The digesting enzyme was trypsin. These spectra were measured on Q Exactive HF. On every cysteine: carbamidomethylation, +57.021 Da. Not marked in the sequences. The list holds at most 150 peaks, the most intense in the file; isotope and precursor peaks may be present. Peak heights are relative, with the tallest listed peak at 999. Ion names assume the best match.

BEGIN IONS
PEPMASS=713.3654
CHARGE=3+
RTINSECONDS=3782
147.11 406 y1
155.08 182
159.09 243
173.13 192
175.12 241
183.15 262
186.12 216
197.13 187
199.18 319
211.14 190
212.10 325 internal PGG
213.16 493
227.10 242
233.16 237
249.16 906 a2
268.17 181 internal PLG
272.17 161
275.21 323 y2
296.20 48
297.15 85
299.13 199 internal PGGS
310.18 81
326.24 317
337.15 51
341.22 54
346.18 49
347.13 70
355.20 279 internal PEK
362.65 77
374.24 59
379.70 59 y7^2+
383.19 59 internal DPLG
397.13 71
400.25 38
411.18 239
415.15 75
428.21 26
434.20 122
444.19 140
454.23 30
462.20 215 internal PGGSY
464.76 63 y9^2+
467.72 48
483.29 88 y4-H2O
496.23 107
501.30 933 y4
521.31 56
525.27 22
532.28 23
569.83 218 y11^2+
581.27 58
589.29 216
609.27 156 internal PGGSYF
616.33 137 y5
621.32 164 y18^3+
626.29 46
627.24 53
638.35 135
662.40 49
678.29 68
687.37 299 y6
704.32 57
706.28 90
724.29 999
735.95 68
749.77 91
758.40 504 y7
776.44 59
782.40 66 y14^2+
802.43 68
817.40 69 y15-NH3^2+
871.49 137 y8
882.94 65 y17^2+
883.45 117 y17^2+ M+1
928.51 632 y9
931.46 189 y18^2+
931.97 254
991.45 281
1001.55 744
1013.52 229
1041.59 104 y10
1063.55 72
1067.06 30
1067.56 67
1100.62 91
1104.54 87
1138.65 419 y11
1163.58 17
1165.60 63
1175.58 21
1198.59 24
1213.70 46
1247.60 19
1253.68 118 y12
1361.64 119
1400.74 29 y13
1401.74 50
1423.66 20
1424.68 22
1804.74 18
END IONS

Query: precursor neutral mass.
M = (m/z − 1.00728) × 3 = 2137.074 Da.

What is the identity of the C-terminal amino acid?
Lysine (K).

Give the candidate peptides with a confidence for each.
LYPGGSYFDPLGLAADPEKK
Est. probability: 99%
Also possible: none in contention